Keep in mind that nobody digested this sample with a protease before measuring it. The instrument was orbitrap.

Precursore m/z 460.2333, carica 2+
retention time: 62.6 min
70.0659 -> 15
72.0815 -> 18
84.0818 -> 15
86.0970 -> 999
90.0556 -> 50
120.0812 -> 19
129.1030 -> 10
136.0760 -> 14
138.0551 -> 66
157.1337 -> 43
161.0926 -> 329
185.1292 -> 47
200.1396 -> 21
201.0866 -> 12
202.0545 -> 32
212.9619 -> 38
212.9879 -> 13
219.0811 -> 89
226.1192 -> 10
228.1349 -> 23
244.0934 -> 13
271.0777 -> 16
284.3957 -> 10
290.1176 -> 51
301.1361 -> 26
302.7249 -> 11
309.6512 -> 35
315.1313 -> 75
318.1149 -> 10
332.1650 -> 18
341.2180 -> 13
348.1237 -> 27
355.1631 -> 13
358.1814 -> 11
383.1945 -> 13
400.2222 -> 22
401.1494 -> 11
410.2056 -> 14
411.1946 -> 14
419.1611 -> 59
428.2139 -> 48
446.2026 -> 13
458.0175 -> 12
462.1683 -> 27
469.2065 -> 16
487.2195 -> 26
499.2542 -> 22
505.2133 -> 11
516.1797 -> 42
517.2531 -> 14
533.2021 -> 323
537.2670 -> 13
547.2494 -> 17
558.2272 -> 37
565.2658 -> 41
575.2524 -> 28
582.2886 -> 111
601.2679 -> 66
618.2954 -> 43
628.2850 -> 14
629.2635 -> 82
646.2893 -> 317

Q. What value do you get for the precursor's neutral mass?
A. Evaluating 2 × (m/z − 1.00728) gives 918.452 Da.

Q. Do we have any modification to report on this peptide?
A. Yes - oxidation on M2.

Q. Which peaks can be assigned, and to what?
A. [(90.0556, "y1+ +A"), (161.0926, "y2+ +A"), (219.0811, "b2+ +AM[Oxidation]"), (290.1176, "b3+ +A"), (419.1611, "b4+ +E"), (533.2021, "b5+ +N"), (646.2893, "b6+ +I"), (226.1192, "b3-CH4SO+"), (355.1631, "b4-CH4SO+"), (401.1494, "b4-H2O+"), (469.2065, "b5-CH4SO+"), (516.1797, "b5-NH3+"), (582.2886, "b6-CH4SO+"), (629.2635, "b6-NH3+"), (505.2133, "a5+"), (618.2954, "a6+"), (157.1337, "internal LA-CO"), (185.1292, "internal LA"), (200.1396, "internal NI-CO"), (201.0866, "internal AE"), (228.1349, "internal NI"), (244.0934, "internal EN"), (315.1313, "internal AEN"), (341.2180, "internal NIL"), (348.1237, "internal M[Oxidation]AE"), (428.2139, "internal AENI"), (462.1683, "internal M[Oxidation]AEN"), (86.0970, "imm L/I")]

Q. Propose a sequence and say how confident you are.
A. AM[Oxidation]AENILAA
Match confidence: 99%

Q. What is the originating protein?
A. Nucleolar protein 4-like (NOL4L, Q96MY1), residues 266 to 274.

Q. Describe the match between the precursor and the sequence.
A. Theory gives m/z 460.2313; the error is then +4.3 ppm.